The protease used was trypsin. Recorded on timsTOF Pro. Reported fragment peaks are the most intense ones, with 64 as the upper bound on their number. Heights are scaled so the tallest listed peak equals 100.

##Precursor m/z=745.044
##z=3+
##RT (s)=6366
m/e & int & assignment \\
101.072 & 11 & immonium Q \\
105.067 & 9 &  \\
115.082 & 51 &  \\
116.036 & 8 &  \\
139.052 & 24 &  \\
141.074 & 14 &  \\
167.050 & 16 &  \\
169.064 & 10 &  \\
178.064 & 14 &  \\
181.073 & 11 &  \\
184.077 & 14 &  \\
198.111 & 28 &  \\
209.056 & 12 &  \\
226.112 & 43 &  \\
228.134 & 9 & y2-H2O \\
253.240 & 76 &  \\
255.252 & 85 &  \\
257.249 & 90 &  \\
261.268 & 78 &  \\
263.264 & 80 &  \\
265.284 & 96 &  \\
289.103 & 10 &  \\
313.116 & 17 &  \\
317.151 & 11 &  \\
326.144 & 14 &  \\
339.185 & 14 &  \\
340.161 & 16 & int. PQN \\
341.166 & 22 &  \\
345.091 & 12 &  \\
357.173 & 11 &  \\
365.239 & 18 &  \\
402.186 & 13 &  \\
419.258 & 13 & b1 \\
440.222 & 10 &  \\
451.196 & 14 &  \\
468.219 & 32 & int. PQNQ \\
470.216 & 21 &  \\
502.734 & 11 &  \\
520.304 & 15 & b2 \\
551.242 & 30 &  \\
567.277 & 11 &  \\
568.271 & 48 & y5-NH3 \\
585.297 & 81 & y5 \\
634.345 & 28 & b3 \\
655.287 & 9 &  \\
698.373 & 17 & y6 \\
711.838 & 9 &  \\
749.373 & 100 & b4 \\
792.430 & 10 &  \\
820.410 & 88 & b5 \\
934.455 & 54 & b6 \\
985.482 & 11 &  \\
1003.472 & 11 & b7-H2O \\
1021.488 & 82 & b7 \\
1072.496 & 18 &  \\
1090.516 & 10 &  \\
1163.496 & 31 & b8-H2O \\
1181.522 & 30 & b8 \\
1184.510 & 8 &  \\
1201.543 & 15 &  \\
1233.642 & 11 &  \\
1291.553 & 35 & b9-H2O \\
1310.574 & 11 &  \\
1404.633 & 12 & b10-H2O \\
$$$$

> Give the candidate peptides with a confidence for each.
- [TMTpro]-NTNDANSC[Carbamidomethyl]QIIIPQNQV	0.99

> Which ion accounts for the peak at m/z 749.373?
m/z 749.373: b4, the first 4 residues (NTND), charge 1+.

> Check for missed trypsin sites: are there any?
The peptide contains none.

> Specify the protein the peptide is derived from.
Rab GDP dissociation inhibitor (Gdi1, A0A8C2MQH3), residues 310 to 326 (other genes whose proteins hold it: 4).

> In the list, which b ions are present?
b1, b2, b3, b4, b5, b6, b7 and b8.